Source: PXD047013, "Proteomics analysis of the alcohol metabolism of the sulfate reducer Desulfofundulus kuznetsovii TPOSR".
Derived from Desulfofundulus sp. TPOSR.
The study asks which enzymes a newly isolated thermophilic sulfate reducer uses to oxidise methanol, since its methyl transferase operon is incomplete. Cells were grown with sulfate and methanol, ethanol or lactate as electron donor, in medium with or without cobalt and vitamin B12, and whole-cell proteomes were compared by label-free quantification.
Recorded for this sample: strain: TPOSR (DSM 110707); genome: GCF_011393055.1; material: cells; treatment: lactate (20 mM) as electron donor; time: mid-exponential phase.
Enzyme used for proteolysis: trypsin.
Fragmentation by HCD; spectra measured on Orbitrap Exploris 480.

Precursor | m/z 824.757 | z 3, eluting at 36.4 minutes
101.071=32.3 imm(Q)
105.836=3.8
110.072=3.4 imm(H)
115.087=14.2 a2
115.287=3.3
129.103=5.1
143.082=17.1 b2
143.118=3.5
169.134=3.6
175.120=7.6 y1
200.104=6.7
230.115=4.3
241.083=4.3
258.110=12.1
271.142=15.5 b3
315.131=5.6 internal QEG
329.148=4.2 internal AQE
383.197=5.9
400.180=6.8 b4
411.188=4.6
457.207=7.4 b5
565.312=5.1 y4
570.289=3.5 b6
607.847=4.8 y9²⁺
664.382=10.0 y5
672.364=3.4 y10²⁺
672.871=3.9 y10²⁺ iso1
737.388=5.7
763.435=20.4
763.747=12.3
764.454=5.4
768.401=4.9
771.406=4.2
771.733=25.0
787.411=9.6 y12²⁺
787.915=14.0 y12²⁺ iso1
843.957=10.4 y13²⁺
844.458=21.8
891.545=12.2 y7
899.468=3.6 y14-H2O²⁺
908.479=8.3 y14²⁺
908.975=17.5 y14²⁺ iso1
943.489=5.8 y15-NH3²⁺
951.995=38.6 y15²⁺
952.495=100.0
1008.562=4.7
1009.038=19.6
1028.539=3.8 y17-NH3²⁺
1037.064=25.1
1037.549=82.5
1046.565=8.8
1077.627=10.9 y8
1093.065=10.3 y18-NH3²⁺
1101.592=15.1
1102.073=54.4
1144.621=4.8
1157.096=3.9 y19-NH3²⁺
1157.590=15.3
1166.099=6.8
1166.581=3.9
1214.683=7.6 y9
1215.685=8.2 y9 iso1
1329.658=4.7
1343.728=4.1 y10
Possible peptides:
1. AAQEGISELTEEHWKVVNYLR (99%)
Mods: none
Bond coverage: 15 of 20
Protein match: tRNA 2-thiouridine synthesizing protein E (SAMN02745219_00880, A0A1M6DA88)
Neutral mass: 2471.249 Da
Termini: one end was not made by the enzyme